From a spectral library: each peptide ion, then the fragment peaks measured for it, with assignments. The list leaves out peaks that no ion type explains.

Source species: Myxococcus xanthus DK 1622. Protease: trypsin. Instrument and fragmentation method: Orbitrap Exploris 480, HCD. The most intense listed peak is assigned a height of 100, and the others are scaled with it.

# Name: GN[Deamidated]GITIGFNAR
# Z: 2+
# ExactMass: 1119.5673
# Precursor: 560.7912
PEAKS
	315.167:42.6 a4
	343.163:7.2 b4
	360.199:4.2 y3
	426.199:8.8 b5-H2O
	444.207:5.2 b5
	507.275:8.4 y4
	552.286:3.4 precursor-NH3²⁺
	564.289:73.9 y5
	677.373:40.6 y6
	743.384:7.0 b8-H2O
	778.421:100.0 y7
	873.486:4.5 y8-H2O
	891.520:5.9 y8
	948.521:6.3 y9
Confidence: 98%

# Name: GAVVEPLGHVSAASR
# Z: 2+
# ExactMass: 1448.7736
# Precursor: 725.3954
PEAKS
	299.209:7.6 a4
	316.166:4.9 y3-NH3
	327.203:19.0 b4
	329.183:5.0 int VSAA
	333.192:30.8 y3
	404.230:23.5 y4
	449.243:5.4 y9²⁺
	456.247:10.2 b5
	491.258:9.4 y5
	497.776:45.1 y10²⁺
	553.293:16.1 b6
	562.294:9.4 y11²⁺
	590.325:6.9 y6
	611.833:10.4 y12²⁺
	716.871:6.3 precursor-NH3²⁺
	784.406:18.1 y8
	994.544:100.0 y10
	1123.585:32.9 y11
	1222.653:13.1 y12
Confidence: 99%

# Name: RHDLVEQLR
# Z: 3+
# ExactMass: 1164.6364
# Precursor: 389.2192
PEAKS
	261.643:33.0 b4²⁺
	271.178:7.1 y2-NH3
	288.207:13.2 y2
	294.169:13.6 b2
	311.179:3.7 b5²⁺
	370.718:5.5 y6-NH3²⁺
	375.700:3.0 b6²⁺
	383.217:2.4 precursor-H2O³⁺
	399.237:5.2 y3-NH3
	409.194:94.3 b3
	416.262:31.8 y3
	494.282:4.9 a4
	522.279:70.1 b4
	527.295:16.7 y4-H2O
	545.304:100.0 y4
	593.351:2.9 a5
	621.347:11.2 b5
	626.365:2.4 y5-H2O
	644.373:43.5 y5
	757.455:5.5 y6
Confidence: 99%